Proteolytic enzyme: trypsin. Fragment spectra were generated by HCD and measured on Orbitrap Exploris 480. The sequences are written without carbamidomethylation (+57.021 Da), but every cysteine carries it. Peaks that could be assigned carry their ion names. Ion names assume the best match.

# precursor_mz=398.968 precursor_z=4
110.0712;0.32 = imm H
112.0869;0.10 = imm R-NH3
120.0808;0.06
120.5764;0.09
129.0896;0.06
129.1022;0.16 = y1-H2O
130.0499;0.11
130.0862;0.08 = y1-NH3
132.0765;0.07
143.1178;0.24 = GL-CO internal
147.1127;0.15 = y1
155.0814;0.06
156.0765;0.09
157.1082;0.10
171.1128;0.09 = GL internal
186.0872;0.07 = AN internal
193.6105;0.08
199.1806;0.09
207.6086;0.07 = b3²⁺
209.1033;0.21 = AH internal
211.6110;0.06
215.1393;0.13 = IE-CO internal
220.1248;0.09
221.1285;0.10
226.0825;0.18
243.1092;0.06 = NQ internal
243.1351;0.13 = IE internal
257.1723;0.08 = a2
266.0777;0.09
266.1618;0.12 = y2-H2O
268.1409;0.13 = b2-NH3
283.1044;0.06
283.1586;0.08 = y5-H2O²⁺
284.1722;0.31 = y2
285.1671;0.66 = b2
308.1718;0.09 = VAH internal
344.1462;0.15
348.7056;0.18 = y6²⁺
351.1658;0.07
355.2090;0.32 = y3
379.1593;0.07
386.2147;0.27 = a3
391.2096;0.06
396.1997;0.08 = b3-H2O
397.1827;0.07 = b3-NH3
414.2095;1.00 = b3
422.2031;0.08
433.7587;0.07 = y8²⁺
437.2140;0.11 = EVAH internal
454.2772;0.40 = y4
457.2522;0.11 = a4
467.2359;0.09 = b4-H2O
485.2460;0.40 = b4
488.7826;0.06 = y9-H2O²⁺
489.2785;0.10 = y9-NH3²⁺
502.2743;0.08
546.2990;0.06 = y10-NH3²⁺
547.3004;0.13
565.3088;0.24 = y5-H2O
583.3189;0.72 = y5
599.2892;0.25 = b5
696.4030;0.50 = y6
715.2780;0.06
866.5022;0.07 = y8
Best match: RQEANQGLIEVAHK
Reliability: firm, 99%
PTMs: none
Calculated monoisotopic mass: 1591.8431 Da
Matched intensity: 80%
Observed mass: 1591.843 Da
Stretches of unproven order: R1-Q2, G7-L8